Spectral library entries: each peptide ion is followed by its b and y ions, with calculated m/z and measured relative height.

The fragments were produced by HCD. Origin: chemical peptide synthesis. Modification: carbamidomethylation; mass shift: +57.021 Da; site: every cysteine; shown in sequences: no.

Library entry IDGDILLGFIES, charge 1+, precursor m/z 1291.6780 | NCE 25
401.167,"20" [b4]
514.251,"47" [b5]
627.335,"100" [b6]
665.350,"24" [y6]
740.419,"35" [b7]
778.435,"17" [y7]
797.440,"22" [b8]
944.509,"83" [b9]
1057.593,"41" [b10]
1186.635,"24" [b11]

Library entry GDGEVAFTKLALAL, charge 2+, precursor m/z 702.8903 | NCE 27
132.102,"40" [y1]
173.056,"3" [b2]
203.139,"100" [y2]
230.077,"5" [b3]
316.223,"19" [y3]
359.120,"18" [b4]
387.260,"3" [y4]
453.222,"6" [b9++]
458.188,"38" [b5]
500.344,"3" [y5]
509.764,"16" [b10++]
529.225,"31" [b6]
545.282,"43" [b11++]
601.824,"33" [b12++]
628.439,"17" [y6]
637.343,"57" [b13++]
676.294,"31" [b7]
729.487,"43" [y7]
876.555,"50" [y8]
905.436,"9" [b9]
947.592,"56" [y9]
1018.520,"20" [b10]
1089.557,"84" [b11]
1202.642,"61" [b12]
1273.679,"17" [b13]

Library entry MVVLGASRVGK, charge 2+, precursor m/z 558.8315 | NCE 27
147.113,"2" [y1]
204.134,"3" [y2]
231.116,"70" [b2]
303.203,"2" [y3]
330.185,"61" [b3]
337.701,"1" [y7++]
394.243,"9" [y8++]
443.269,"8" [b4]
443.777,"54" [y9++]
459.304,"2" [y4]
493.311,"8" [y10++]
500.290,"2" [b5]
546.336,"10" [y5]
571.327,"2" [b6]
617.373,"14" [y6]
674.394,"100" [y7]
787.478,"61" [y8]
814.460,"3" [b8]
886.547,"45" [y9]
913.529,"3" [b9]
970.550,"2" [b10]
985.615,"3" [y10]

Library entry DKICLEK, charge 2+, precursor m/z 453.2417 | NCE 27
147.113,"29" [y1]
244.129,"25" [b2]
276.155,"12" [y2]
331.681,"1" [y5++]
357.213,"9" [b3]
389.239,"8" [y3]
395.728,"44" [y6++]
517.244,"5" [b4]
549.270,"40" [y4]
630.328,"6" [b5]
662.354,"100" [y5]
759.371,"10" [b6]
790.449,"5" [y6]

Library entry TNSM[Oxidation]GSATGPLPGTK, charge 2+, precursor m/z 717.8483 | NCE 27
147.113,"3" [y1]
216.098,"22" [b2]
248.160,"3" [y2]
303.130,"11" [b3]
305.182,"5" [y3]
402.235,"100" [y4]
450.165,"8" [b4]
507.187,"3" [b5]
515.319,"2" [y5]
566.787,"5" [y12++]
594.219,"3" [b6]
610.303,"30" [y13++]
612.372,"13" [y6]
665.256,"4" [b7]
667.324,"5" [y14++]
669.393,"36" [y7]
766.304,"3" [b8]
770.441,"38" [y8]
823.325,"2" [b9]
841.478,"27" [y9]
928.510,"17" [y10]
985.531,"57" [y11]
1033.462,"10" [b11]
1132.567,"14" [y12]
1219.599,"23" [y13]
1288.584,"1" [b14]

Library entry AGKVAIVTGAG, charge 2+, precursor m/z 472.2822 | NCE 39
129.066,"59" [b2]
147.076,"56" [y2]
204.098,"19" [y3]
257.161,"14" [b3]
270.679,"2" [b6++]
305.146,"14" [y4]
320.213,"2" [b7++]
356.229,"31" [b4]
370.737,"3" [b8++]
404.214,"2" [y5]
427.266,"43" [b5]
540.350,"100" [b6]
639.419,"18" [b7]
740.466,"2" [b8]
797.488,"6" [b9]

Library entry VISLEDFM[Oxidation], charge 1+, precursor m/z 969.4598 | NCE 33
166.053,"82" [y1]
213.160,"39" [b2]
300.192,"48" [b3]
313.122,"100" [y2]
413.276,"5" [b4]
428.149,"20" [y3]
542.318,"5" [b5]
557.191,"10" [y4]
657.345,"10" [b6]
670.275,"8" [y5]
757.307,"4" [y6]

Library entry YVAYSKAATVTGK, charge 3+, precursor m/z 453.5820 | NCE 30
147.113,"17" [y1]
204.134,"21" [y2]
263.139,"26" [b2]
305.182,"25" [y3]
334.176,"6" [b3]
388.237,"10" [y8++]
404.250,"7" [y4]
431.753,"31" [y9++]
505.298,"11" [y5]
513.285,"31" [y10++]
548.803,"100" [y11++]
576.335,"19" [y6]
598.338,"22" [y12++]
606.817,"3" [b12++]
647.372,"43" [y7]
775.467,"11" [y8]
862.499,"26" [y9]
1025.563,"3" [y10]

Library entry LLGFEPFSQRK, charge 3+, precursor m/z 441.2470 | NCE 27
227.175,"12" [b2]
381.716,"48" [y6++]
431.272,"2" [y3]
446.238,"9" [y7++]
518.305,"8" [y4]
519.772,"6" [y8++]
548.283,"100" [y9++]
604.825,"36" [y10++]
665.373,"5" [y5]
762.426,"54" [y6]
891.468,"6" [y7]

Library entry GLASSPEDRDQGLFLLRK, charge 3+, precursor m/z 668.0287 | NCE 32
147.113,"4" [y1]
171.113,"61" [b2]
242.150,"19" [b3]
329.182,"5" [b4]
338.729,"3" [y5++]
416.214,"2" [b5]
416.298,"4" [y3]
423.782,"1" [y7++]
529.382,"5" [y4]
623.375,"16" [y10++]
676.450,"11" [y5]
680.888,"14" [y11++]
745.410,"8" [y12++]
789.535,"1" [y6]
793.936,"100" [y13++]
837.452,"52" [y14++]
846.556,"4" [y7]
880.968,"90" [y15++]
916.487,"90" [y16++]
974.615,"6" [y8]
1089.641,"2" [y9]

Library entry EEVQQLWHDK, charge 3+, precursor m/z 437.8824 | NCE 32
147.113,"29" [y1]
200.103,"2" [y3++]
259.092,"14" [b2]
262.140,"56" [y2]
293.143,"10" [y4++]
349.685,"17" [y5++]
358.161,"2" [b3]
399.199,"100" [y3]
413.714,"5" [y6++]
477.743,"8" [y7++]
486.219,"2" [b4]
527.277,"10" [y8++]
585.278,"88" [y4]
614.278,"1" [b5]
698.362,"43" [y5]
826.421,"23" [y6]
954.479,"5" [y7]

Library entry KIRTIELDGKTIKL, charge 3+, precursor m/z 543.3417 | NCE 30
132.102,"100" [y1]
242.186,"20" [b2]
260.197,"60" [y2]
306.713,"10" [b5++]
330.226,"60" [y6++]
371.235,"60" [b6++]
387.740,"20" [y7++]
427.777,"50" [b7++]
444.282,"50" [y8++]
474.329,"20" [y4]
485.290,"50" [b8++]
577.848,"30" [b10++]
612.419,"10" [b5]
628.372,"70" [b11++]
659.445,"30" [y6]
684.914,"80" [b12++]
693.919,"20" [y12++]
741.462,"70" [b6]
748.962,"40" [b13++]
750.461,"30" [y13++]
774.472,"50" [y7]
854.546,"10" [b7]
887.556,"30" [y8]
969.573,"40" [b8]
1026.594,"10" [b9]

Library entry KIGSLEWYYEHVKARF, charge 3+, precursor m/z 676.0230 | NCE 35
166.086,"18" [y1]
242.186,"18" [b2]
299.208,"4" [b3]
322.187,"14" [y2]
379.227,"43" [y6++]
393.224,"43" [y3]
443.748,"11" [y7++]
499.324,"4" [b5]
521.319,"100" [y4]
525.280,"25" [y8++]
606.812,"25" [y9++]
620.388,"82" [y5]
628.366,"18" [b6]
699.851,"36" [y10++]
703.841,"4" [b11++]
757.447,"86" [y6]
764.373,"21" [y11++]
814.446,"14" [b7]
820.915,"11" [y12++]
864.431,"11" [y13++]
886.489,"57" [y7]
892.941,"50" [y14++]
949.483,"18" [y15++]
977.509,"11" [b8]
1049.553,"68" [y8]
1212.616,"54" [y9]
1269.615,"7" [b10]
1398.695,"18" [y10]
1527.738,"7" [y11]